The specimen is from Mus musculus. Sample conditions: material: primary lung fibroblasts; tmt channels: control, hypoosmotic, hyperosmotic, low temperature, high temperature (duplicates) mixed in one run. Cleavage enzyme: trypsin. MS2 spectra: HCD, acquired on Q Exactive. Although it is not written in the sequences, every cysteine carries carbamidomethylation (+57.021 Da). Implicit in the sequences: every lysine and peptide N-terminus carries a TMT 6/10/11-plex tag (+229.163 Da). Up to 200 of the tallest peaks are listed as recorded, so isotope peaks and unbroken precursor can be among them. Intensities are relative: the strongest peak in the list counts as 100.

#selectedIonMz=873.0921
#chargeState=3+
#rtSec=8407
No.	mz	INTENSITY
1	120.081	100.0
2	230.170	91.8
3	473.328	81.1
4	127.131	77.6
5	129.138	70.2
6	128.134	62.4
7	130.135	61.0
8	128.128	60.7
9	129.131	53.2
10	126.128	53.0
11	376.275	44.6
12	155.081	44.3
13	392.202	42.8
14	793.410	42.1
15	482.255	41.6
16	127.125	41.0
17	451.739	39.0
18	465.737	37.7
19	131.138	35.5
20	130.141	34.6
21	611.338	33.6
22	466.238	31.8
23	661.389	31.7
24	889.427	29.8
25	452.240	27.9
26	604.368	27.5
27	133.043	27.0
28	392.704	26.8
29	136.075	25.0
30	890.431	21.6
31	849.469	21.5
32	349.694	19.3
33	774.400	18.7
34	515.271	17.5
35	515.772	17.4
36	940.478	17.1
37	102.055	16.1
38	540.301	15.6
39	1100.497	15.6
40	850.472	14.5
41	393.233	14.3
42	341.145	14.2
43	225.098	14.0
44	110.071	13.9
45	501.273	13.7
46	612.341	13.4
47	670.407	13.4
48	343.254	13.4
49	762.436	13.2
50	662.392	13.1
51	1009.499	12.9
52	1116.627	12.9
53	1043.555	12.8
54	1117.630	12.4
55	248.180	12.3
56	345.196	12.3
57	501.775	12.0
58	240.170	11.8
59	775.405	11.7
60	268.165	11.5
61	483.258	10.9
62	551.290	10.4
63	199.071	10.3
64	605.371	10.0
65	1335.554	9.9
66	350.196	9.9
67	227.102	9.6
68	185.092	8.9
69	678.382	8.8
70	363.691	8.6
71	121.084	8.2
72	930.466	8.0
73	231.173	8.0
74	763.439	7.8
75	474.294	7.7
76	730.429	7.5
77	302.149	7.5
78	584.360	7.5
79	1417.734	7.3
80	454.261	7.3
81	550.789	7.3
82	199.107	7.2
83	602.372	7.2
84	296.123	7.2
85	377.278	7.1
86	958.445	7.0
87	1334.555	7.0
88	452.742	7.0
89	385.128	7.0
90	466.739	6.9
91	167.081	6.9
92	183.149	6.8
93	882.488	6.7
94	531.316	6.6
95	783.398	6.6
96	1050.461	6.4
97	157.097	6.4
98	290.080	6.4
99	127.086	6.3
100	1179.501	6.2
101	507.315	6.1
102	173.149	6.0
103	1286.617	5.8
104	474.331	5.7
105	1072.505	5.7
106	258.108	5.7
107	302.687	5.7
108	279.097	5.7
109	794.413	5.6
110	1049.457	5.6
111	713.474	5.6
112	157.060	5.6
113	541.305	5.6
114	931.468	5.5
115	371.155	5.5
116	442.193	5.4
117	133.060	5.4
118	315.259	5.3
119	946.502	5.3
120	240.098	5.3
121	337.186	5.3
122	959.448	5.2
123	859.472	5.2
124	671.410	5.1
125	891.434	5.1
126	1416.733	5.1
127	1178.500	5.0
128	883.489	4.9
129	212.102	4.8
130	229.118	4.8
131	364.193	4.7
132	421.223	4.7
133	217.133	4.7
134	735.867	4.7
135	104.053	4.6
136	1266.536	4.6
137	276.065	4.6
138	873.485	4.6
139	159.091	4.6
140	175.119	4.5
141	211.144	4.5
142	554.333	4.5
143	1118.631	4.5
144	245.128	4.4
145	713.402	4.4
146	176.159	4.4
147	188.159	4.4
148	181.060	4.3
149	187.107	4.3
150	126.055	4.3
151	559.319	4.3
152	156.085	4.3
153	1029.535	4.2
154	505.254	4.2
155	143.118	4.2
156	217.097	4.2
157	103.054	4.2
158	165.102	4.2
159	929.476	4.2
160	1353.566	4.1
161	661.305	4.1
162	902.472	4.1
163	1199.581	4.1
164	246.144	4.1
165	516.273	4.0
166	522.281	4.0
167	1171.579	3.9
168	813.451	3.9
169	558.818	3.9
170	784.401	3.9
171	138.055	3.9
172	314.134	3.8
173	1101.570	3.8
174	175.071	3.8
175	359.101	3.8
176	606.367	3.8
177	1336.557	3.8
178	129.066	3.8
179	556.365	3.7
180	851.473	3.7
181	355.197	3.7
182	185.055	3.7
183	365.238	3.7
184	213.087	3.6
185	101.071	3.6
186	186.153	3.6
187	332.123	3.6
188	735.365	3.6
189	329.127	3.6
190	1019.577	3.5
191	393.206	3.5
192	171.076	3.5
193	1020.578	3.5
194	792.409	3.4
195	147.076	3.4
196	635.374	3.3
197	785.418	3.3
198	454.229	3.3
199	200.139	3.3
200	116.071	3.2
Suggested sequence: IMGFDFCVSSSNPSEQEPK
Confidence in the match: 99%
Formula: C108[13C]8H179N25[15N]2O37S2
Monoisotopic mass: 2616.2606 Da
Mass error: -2.3 ppm
Precursor neutral mass: 2616.254 Da
Residues the ladder does not order: C7-V8, S10-N12
Interpreted peaks:
mz,ion
101.071,immonium Q
102.055,immonium E
104.053,immonium M
120.081,immonium F
121.084,immonium F isotope
126.128,tag reporter
127.125,tag reporter
127.131,tag reporter
128.128,tag reporter
128.134,tag reporter
129.131,tag reporter
129.138,tag reporter
130.135,tag reporter
130.141,tag reporter
131.138,tag reporter
133.043,immonium C(cam)
230.170,intact tag
231.173,intact tag isotope
296.123,int. PSE-18
314.134,int. PSE
315.259,a1
343.254,b1
376.275,y1
377.278,y1 isotope
442.193,int. PSEQ
473.328,y2
474.294,b2
474.331,y2 isotope
522.281,y7^2+
531.316,b3
584.360,y3-18
602.372,y3
678.382,b4
713.402,y4-17
730.429,y4
793.410,b5
794.413,b5 isotope
859.472,y5
929.476,y6-17
940.478,b6
946.502,y6
1043.555,y7
1171.579,a8
1199.581,b8
1286.617,b9